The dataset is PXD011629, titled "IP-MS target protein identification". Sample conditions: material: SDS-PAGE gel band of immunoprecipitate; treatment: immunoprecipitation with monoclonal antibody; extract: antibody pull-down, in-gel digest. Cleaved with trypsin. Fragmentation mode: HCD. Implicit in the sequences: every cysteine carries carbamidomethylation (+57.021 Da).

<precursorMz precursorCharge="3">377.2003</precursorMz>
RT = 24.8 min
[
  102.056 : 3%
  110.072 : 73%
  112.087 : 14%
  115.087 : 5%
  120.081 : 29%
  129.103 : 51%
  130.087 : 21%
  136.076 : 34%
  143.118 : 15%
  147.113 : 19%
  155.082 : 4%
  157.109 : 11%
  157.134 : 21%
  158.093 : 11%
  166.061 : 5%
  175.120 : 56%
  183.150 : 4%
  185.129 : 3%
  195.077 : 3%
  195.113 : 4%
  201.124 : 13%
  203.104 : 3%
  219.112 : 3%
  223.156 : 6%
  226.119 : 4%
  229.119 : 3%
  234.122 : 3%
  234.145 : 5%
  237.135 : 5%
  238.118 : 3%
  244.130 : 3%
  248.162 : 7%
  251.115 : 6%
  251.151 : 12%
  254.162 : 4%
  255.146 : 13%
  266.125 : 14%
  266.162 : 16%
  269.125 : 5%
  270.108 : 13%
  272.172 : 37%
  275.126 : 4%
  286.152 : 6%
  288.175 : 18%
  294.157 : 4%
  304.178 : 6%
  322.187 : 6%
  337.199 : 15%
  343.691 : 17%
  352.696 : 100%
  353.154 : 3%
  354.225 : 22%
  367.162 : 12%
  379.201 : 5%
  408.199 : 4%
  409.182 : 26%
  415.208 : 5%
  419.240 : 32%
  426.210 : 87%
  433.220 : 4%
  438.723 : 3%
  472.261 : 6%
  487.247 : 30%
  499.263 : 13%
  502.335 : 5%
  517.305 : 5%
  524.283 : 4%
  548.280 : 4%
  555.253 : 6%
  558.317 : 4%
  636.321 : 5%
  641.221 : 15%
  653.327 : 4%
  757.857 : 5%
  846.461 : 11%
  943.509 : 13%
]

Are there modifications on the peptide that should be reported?
No, none to report.

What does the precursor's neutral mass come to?
In daltons, 1128.579, from (m/z − 1.00728) × 3.

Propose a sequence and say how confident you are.
RPGDERFPR
Probability: 0.99

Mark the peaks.
102.056 (imm. E), 112.087 (imm. R-NH3), 120.081 (imm. F), 155.082 (PG internal), 157.109 (y1-H2O), 158.093 (y1-NH3), 175.120 (y1), 237.135 (b2-NH3), 254.162 (b2), 255.146 (y2-NH3), 269.125 (b5-H2O++), 270.108 (PGD internal), 272.172 (y2), 286.152 (ER internal), 288.175 (y4++), 294.157 (b3-NH3), 304.178 (RF internal), 343.691 (y5-H2O++), 352.696 (y5++), 408.199 (b4-H2O), 409.182 (b4-NH3), 415.208 (ERF-H2O internal), 419.240 (y3), 426.210 (b4), 433.220 (ERF internal), 438.723 (y7++), 487.247 (y8++), 555.253 (b5), 558.317 (y4-NH3)
Probably mixed in: LALHKPPLHHQSK, 4+, precursor 377.22. Ions: 147.113 (y1), 185.129 (b2), 234.145 (y2), 499.263 (y4), 636.321 (y5), 846.461 (y7), 943.509 (y8)